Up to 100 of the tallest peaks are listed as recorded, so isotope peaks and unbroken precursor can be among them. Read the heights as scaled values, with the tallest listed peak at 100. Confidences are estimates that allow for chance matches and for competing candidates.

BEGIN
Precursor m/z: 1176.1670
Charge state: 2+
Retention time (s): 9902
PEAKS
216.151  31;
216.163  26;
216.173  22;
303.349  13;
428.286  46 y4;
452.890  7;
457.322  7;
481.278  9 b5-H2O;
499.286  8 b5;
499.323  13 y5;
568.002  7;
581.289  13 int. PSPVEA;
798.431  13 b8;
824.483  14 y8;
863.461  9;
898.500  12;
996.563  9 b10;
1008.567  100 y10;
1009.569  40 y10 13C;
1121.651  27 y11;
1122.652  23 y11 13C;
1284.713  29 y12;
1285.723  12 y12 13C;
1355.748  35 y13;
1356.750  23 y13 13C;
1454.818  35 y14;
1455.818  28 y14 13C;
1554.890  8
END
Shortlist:
- GVQTLLDAVVAYLPSPVEAPAIK | 90%
Elemental formula: C109H179N25O32 | Mass error: +2.0 ppm | Matched intensity: 77% | Bonds covered: 10 of 22 | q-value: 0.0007 | Order not shown by the fragments: G1-L5, L6-A8, P14-S15, P16-E18, P20-K23

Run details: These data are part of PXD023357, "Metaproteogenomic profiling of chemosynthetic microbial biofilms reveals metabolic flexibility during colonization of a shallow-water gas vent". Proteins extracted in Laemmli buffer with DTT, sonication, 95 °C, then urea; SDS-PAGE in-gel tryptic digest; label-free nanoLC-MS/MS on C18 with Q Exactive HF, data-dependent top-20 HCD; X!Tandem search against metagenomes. Conditions of this sample: organism: microbial mat metagenome (Epsilon- and Gammaproteobacteria); material: filamentous microbial biofilm; setting: shallow-water marine gas vent, about 3 m depth; extract: total protein, Laemmli buffer and urea, in-gel trypsin digest; method: label-free nanoLC-MS/MS, C18, Q Exactive HF, data-dependent acquisition. Protease for the digest: trypsin.